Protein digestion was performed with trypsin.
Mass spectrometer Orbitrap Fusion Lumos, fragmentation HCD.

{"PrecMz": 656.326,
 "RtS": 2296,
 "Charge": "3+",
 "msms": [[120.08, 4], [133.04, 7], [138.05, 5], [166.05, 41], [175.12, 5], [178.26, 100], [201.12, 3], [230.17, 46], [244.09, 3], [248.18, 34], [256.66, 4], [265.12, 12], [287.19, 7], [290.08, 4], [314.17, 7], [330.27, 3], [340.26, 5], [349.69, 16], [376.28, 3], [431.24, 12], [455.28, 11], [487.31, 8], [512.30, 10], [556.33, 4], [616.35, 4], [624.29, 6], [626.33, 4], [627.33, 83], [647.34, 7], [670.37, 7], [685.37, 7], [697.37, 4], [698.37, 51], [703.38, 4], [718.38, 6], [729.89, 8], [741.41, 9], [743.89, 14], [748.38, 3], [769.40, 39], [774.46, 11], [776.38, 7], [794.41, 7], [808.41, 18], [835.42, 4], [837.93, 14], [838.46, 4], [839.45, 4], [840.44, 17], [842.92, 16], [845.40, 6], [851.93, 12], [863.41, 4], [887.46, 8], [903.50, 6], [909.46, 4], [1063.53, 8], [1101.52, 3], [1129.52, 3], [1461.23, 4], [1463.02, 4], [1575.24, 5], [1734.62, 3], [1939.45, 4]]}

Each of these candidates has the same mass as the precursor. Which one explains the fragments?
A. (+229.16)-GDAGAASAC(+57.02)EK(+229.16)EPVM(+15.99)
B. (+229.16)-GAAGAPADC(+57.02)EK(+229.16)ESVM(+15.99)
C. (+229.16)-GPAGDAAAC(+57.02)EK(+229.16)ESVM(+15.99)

Answer: C

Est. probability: 0.99
What each peak is: 166.05 [y1], 265.12 [y2], 838.46 [y5], 287.19 [b1], 455.28 [b3], 512.30 [b4], 627.33 [b5], 698.37 [b6], 769.40 [b7], 840.44 [b8], 1129.52 [b10], 743.89 [b11^2+], 808.41 [b12^2+], 851.93 [b13^2+], 201.12 [y2-64], 774.46 [y5-64], 903.50 [y6-64], 1063.53 [y7-64], 842.92 [b13-18^2+], 670.37 [a6], 741.41 [a7], 1101.52 [a10], 244.09 [internal-AGD], 290.08 [internal-C(+57.02)E], 487.31 [internal-EK(+229.16)], 616.35 [internal-EK(+229.16)E], 647.34 [internal-C(+57.02)EK(+229.16)], 703.38 [internal-EK(+229.16)ES], 718.38 [internal-AC(+57.02)EK(+229.16)], 776.38 [internal-C(+57.02)EK(+229.16)E], 133.04 [Imm-C(cam)], 230.17 [tag ion], 839.45 [y5 M+1]